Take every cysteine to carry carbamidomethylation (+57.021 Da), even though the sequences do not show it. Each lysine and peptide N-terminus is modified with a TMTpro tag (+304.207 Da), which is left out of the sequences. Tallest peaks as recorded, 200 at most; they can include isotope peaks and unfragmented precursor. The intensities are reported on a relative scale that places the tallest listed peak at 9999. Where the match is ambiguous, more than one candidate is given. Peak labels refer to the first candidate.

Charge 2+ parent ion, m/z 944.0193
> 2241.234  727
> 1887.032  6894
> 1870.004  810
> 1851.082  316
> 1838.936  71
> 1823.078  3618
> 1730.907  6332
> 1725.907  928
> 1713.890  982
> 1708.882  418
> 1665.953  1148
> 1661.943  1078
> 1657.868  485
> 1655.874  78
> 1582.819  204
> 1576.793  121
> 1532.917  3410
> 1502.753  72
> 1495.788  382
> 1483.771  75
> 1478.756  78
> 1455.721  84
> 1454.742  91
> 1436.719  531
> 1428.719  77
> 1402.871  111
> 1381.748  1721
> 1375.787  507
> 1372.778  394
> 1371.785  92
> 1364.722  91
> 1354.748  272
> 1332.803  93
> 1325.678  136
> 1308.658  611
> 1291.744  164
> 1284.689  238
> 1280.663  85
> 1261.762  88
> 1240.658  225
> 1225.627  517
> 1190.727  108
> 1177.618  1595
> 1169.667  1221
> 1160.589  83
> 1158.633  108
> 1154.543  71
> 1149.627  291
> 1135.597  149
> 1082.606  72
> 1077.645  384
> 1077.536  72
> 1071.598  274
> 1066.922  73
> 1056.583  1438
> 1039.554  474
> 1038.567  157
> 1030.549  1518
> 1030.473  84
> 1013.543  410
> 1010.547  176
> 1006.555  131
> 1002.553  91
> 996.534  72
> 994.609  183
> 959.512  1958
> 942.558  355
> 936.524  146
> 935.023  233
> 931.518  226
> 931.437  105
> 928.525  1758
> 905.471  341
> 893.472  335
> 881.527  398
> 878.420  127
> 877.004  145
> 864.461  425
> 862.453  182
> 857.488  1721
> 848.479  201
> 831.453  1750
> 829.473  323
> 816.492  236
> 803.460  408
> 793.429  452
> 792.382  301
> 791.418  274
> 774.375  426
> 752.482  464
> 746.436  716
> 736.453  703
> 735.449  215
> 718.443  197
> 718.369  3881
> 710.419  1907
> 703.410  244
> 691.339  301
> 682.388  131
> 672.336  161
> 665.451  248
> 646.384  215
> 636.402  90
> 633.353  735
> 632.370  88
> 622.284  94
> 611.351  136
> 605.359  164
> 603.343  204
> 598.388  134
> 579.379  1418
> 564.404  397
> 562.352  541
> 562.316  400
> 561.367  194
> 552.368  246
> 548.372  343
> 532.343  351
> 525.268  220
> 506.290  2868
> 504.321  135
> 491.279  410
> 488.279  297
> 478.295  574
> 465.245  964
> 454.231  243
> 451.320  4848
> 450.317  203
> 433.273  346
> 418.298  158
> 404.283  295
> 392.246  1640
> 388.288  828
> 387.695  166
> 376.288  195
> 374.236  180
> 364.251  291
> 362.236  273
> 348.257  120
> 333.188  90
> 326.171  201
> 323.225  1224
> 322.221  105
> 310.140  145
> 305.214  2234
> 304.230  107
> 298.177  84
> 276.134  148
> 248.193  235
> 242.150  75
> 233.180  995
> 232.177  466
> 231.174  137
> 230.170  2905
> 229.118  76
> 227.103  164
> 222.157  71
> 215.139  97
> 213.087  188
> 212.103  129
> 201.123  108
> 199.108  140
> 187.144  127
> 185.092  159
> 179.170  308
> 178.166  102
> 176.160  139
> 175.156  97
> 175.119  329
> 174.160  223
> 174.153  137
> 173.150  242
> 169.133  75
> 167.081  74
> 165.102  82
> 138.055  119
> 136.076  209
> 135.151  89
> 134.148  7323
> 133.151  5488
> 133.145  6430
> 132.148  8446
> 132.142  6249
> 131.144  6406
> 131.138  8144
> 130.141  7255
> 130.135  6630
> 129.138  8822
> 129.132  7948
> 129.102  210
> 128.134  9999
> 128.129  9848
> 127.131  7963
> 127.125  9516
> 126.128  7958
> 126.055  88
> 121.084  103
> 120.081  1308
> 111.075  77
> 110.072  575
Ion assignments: 451.32 -> y1; 579.38 -> y2; 710.42 -> y3; 857.49 -> y4; 928.53 -> y5; 1056.58 -> y6; 1169.67 -> y7; 1284.69 -> y8; 1381.75 -> y9; 1495.79 -> y10; 392.25 -> b1; 506.29 -> b2; 603.34 -> b3; 718.37 -> b4; 831.45 -> b5; 959.51 -> b6; 1030.55 -> b7; 1177.62 -> b8; 1308.66 -> b9; 1436.72 -> b10; 561.37 -> y2-H2O; 562.35 -> y2-NH3; 1039.55 -> y6-NH3; 1364.72 -> y9-NH3; 1478.76 -> y10-NH3; 488.28 -> b2-H2O; 1160.59 -> b8-NH3; 364.25 -> a1; 478.30 -> a2; 803.46 -> a5; 931.52 -> a6; 1002.55 -> a7; 1149.63 -> a8; 1280.66 -> a9; 1887.03 -> prec; 185.09 -> internal PD-CO; 201.12 -> internal DI-CO; 212.10 -> internal NP; 213.09 -> internal PD; 229.12 -> internal DI; 242.15 -> internal IQ; 326.17 -> internal PDI; 454.23 -> internal PDIQ; 525.27 -> internal PDIQA; 672.34 -> internal PDIQAF; 120.08 -> imm. F; 305.21 -> whole tag; 126.13 -> reporter; 127.13 -> reporter; 127.13 -> reporter; 128.13 -> reporter; 128.13 -> reporter; 129.13 -> reporter; 129.14 -> reporter; 130.14 -> reporter; 130.14 -> reporter; 131.14 -> reporter; 131.14 -> reporter; 132.14 -> reporter; 132.15 -> reporter; 133.15 -> reporter; 133.15 -> reporter; 134.15 -> reporter; 135.15 -> reporter; 121.08 -> imm. F 13C
Ranked matches:
  SNPDIQAFMQK - 99%
Theoretical neutral mass: 1886.0217 Da
Explained intensity: 77%
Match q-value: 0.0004
Protein: Beta-hexosaminidase subunit alpha (HEXA, A0A9F5J5K2)
Taxon: Python bivittatus
Order not shown by the fragments: none

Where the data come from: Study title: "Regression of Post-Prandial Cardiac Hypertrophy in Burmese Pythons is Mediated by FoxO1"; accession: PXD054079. Biological source: Python bivittatus. Sample details: material: heart ventricle tissue; mixed: pooled feeding timepoints (TMT multiplex). The proteins underwent trypsin digestion. The mass spectrometer was Q Exactive HF-X. The software merged each recognised isotope cluster into one peak at charge 1.